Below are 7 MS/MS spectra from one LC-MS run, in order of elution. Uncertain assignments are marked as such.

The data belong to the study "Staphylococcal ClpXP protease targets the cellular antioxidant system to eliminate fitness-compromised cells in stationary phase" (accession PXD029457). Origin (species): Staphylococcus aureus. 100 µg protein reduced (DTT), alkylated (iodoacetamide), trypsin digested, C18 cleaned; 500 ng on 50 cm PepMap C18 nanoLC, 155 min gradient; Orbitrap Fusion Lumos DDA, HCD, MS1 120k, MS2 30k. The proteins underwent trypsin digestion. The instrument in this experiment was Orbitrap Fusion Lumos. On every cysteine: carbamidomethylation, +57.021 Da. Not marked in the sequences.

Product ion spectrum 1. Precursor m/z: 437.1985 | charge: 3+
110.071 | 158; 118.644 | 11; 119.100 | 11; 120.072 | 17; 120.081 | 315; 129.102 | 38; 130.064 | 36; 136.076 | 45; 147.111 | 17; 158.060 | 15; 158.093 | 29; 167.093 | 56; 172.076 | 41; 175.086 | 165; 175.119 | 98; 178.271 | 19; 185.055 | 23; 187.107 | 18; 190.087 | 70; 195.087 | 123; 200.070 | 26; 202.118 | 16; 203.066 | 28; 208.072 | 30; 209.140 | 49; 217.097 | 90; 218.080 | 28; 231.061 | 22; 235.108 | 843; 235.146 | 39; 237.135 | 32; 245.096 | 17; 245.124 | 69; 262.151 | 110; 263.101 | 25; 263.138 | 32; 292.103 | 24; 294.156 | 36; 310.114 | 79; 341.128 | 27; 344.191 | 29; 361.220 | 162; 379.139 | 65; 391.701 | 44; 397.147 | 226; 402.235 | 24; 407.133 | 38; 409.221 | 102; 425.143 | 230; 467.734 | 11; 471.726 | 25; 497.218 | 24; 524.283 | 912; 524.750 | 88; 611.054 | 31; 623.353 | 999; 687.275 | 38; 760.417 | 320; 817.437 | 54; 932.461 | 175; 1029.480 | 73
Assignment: DFDDGHVYVSR
Match confidence: 0.99
Could also be: none
Elemental formula: C57H80N16O20; Intensity explained: 80%; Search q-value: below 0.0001; Order taken from the database: D1-F2
Marked peaks: y1 175.119; y2 262.151; y3 361.220; y4 524.283; y5 623.353; y6 760.417; y7 817.437; y7²⁺ 409.221; y8 932.461; b2 263.101; y1-NH3 158.093; y2-NH3 245.124; y3-NH3 344.191; y9-H2O 1029.480; b2-H2O 245.096; a2 235.108; int(GH-CO) 167.093; int(VS) 187.107; int(GH) 195.087; int(DD-CO) 203.066; int(HV-CO) 209.140; int(DD) 231.061; int(VY-CO) 235.146; int(HV) 237.135; int(VY) 263.138; int(GHV) 294.156; int(DGH) 310.114; int(DDGH) 425.143; H immonium 110.071; F immonium 120.081; Y immonium 136.076

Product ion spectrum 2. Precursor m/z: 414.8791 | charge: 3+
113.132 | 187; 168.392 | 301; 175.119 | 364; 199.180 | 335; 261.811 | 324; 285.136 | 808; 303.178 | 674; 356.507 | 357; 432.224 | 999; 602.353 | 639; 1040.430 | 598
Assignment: FHGLQDIEQR
Match confidence: 0.90
Could also be: none
Elemental formula: C54H83N17O17; Intensity explained: 51%; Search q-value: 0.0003; Order taken from the database: F1-H2, G3-I7
Marked peaks: y1 175.119; y2 303.178; y3 432.224; b2 285.136

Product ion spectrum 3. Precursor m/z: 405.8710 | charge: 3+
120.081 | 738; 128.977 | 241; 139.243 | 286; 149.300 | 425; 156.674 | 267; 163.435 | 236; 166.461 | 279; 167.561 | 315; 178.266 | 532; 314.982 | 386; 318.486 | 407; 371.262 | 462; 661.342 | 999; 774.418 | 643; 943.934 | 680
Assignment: FFM[+15.9949]ISVHYR
Match confidence: 0.90
Could also be: none
Elemental formula: C58H82N14O13S; Intensity explained: 35%; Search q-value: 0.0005; Source protein: Cysteine--tRNA ligase (cysS, Q932G0); Location: 290-298; Order taken from the database: F1-M3, S5-R9
Marked peaks: y5 661.342; y6 774.418; F immonium 120.081

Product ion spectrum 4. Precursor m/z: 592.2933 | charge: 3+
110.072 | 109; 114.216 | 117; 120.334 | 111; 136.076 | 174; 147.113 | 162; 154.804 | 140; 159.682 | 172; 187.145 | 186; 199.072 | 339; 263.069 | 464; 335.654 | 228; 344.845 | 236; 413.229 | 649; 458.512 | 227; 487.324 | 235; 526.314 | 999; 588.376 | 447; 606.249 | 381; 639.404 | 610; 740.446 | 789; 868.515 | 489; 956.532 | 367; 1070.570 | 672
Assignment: M[+15.9949]DTLEVDSQTLLTHR
Match confidence: 0.99
Could also be: none
Elemental formula: C73H123N21O28S; Intensity explained: 66%; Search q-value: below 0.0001; Order taken from the database: M1-D2, T3-E5, D7-S8, T13-R15
Marked peaks: y3 413.229; y4 526.314; y5 639.404; y6 740.446; y7 868.515; y9 1070.570; b2 263.069; b5 606.249; b2-CH4SO 199.072; H immonium 110.072

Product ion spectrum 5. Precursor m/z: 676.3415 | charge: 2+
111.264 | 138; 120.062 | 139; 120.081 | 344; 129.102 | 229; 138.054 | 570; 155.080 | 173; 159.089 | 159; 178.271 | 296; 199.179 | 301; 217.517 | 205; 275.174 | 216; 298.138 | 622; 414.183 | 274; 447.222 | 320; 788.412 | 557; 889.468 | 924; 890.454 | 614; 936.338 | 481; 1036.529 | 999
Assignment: DSIFTIEVNGEK
Match confidence: 0.90
Could also be: none
Elemental formula: C59H94N14O22; Intensity explained: 53%; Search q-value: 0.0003; Source protein: Acetate kinase (ackA, Q931P6); Location: 40-51; Order taken from the database: D1-I3, I6-V8, N9-K12
Marked peaks: y4 447.222; y7 788.412; y8 889.468; y9 1036.529; y1-H2O 129.102; b3-H2O 298.138; F immonium 120.081

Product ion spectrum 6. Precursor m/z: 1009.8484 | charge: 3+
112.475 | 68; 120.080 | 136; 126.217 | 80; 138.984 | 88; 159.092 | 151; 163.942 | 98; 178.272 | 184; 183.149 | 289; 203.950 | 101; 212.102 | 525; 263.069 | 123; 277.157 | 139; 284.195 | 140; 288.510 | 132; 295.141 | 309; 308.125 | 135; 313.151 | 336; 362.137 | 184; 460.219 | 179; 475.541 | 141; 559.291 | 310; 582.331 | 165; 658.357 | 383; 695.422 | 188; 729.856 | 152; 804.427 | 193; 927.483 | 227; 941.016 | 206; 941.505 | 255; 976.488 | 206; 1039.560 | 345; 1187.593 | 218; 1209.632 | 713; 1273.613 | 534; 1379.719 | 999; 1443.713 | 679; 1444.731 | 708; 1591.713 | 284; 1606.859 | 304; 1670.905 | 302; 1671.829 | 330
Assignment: GAPNTFVVVDMPIGSVGISM[+15.9949]TQDLNHALK
Match confidence: 0.40
Could also be: GAPNTFVVVDM[+15.9949]PIGAVGISM[+15.9949]TQDLNHALK [0.15]
Marked peaks (top candidate): y5 582.331; y6 695.422; y9 1039.560; y11 1273.613; y13 1443.713; y13-CH4SO 1379.719; F immonium 120.080

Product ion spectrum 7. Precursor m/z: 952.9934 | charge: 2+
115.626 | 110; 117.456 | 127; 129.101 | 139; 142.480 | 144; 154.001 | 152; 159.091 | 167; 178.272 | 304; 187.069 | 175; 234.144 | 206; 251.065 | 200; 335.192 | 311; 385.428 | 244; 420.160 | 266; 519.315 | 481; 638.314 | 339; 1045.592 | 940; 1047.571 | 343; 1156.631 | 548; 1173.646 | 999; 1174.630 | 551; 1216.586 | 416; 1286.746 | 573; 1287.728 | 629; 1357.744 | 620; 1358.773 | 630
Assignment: MSNSQAIQAIENVLATSK
Match confidence: 0.90
Could also be: none
Elemental formula: C79H137N23O29S; Intensity explained: 53%; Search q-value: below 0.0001; Order taken from the database: M1-S4, A9-V13, L14-A15, S17-K18
Marked peaks: y2 234.144; y3 335.192; y5 519.315; y10 1045.592; y11 1173.646; y12 1286.746; y13 1357.744; b4 420.160; y1-H2O 129.101; y11-NH3 1156.631